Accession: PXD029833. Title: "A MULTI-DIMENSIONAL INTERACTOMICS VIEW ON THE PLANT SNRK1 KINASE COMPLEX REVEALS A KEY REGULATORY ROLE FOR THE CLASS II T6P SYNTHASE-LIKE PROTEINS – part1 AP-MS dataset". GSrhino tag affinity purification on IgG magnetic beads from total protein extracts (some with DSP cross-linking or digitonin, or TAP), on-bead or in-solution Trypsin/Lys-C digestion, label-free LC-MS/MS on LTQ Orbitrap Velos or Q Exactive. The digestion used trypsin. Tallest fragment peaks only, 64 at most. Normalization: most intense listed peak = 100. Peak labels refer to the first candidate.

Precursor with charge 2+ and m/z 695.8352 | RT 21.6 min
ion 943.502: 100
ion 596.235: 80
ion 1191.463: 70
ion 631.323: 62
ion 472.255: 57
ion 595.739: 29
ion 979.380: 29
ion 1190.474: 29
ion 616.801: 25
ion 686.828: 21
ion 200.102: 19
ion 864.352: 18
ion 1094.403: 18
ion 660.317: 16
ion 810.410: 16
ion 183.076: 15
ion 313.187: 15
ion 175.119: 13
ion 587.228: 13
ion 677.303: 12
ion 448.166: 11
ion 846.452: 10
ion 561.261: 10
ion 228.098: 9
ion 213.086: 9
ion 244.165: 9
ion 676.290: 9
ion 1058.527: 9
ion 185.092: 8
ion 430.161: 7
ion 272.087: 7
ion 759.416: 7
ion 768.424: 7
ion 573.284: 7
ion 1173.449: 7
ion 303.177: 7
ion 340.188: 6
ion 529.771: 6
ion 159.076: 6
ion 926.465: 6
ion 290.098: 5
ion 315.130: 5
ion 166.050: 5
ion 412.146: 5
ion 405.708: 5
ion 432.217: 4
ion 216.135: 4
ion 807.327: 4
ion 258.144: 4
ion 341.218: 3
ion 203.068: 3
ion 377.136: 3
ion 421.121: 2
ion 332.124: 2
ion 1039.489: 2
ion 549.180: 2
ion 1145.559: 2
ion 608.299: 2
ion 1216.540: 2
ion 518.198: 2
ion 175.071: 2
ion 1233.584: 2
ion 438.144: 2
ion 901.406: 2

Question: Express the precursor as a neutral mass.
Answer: Result 1389.656 Da; calc: (m/z − 1.00728) × 2.

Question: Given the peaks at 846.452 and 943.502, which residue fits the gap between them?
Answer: It works out to 97.050, which fits proline (P) (residue mass 97.053).

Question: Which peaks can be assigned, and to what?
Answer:
- 175.119: y1 +R
- 631.323: y5
- 759.416: y6 +K
- 846.452: y7 +S
- 943.502: y8 +P
- 472.255: y8(2+)
- 1058.527: y9 +D
- 529.771: y9(2+)
- 1145.559: y10 +S
- 573.284: y10(2+)
- 616.801: y11(2+) +S
- 660.317: y12(2+) +S
- 159.076: b2 +AS
- 448.166: b5 +SSD
- 1216.540: b12
- 228.098: b3-H2O
- 315.130: b4-H2O
- 430.161: b5-H2O
- 686.828: prec-H2O(2+)
- 175.071: SS internal
- 185.092: PS internal
- 203.068: SD internal
- 213.086: DP internal
- 216.135: SK internal
- 272.087: SSD-H2O internal
- 290.098: SSD internal
- 313.187: PSK internal

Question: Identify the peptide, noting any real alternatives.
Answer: ASSSDPSKPVMER
Reliability: 0.99
Alternatives: none close
Probable second peptide in the scan: AQPDNGMDEEQR, charge 2, m/z 695.29; its peaks: b2 200.102, y2 303.177, y3 432.217, y4 561.261, y5 676.290, y6 807.327, y7 864.352, y10 1190.474